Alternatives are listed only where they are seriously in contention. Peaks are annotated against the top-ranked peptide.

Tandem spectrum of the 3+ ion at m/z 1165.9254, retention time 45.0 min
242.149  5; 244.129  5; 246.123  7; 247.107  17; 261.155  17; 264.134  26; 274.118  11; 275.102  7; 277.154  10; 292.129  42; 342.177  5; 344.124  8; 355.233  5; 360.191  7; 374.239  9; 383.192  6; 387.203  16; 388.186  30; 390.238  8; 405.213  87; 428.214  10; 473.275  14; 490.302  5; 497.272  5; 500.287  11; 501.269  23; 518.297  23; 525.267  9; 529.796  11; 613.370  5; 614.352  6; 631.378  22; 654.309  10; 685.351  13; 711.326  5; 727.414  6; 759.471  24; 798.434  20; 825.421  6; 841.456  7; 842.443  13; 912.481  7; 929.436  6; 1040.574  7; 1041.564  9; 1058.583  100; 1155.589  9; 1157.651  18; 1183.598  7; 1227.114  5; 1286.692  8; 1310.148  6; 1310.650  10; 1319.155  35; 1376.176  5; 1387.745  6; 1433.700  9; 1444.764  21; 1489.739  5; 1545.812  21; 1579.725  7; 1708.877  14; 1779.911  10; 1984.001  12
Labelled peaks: y2 = 261.155, y3 = 374.239, y7 = 759.471, y10 = 1058.583, y10 2+ = 529.796, y11 = 1157.651, y12 = 1286.692, y13 = 1387.745, y14 = 1444.764, y15 = 1545.812, y16 = 1708.877, y17 = 1779.911, y19 = 1984.001, y23 2+ = 1183.598, y24 2+ = 1227.114, y26 2+ = 1319.155, y27 2+ = 1376.176, y29 2+ = 1489.739, b2 = 292.129, b3 = 405.213, b4 = 518.297, b5 = 631.378, y2-NH3 = 244.129, y10-H2O = 1040.574, y10-NH3 = 1041.564, y26-H2O 2+ = 1310.148, y26-NH3 2+ = 1310.650, b2-H2O = 274.118, b2-NH3 = 275.102, b3-H2O = 387.203, b3-NH3 = 388.186, b4-H2O = 500.287, b4-NH3 = 501.269, b5-H2O = 613.370, b5-NH3 = 614.352, b6-H2O = 727.414, b7-H2O = 841.456, b7-NH3 = 842.443, a2 = 264.134, a4 = 490.302, internal-YL = 277.154, internal-LNN = 342.177, internal-GPVE = 383.192, internal-YLI = 390.238, internal-PSDK = 428.214, internal-PSSGPV = 525.267
Matches:
* QYLILNNPSSGPVEGFAYTGTEVPSDKGSIINK | 99%
PTMs: none | Formula: C156H243N39O52 | Calculated monoisotopic mass: 3494.7569 Da | Mass error: -0.7 ppm | Intensity explained: 83% | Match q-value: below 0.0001 | Protein's organism: Aliivibrio salmonicida | Observed mass: 3494.754 Da

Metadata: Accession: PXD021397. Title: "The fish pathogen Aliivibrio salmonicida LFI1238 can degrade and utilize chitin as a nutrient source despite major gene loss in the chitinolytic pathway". The sample material stems from Aliivibrio salmonicida LFI1238. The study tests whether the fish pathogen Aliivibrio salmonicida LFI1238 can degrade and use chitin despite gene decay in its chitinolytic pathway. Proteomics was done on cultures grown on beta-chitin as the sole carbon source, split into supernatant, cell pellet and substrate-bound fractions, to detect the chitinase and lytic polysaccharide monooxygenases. Cleavage enzyme: trypsin. Mass spectrometer: Q Exactive. Fragmentation method: HCD.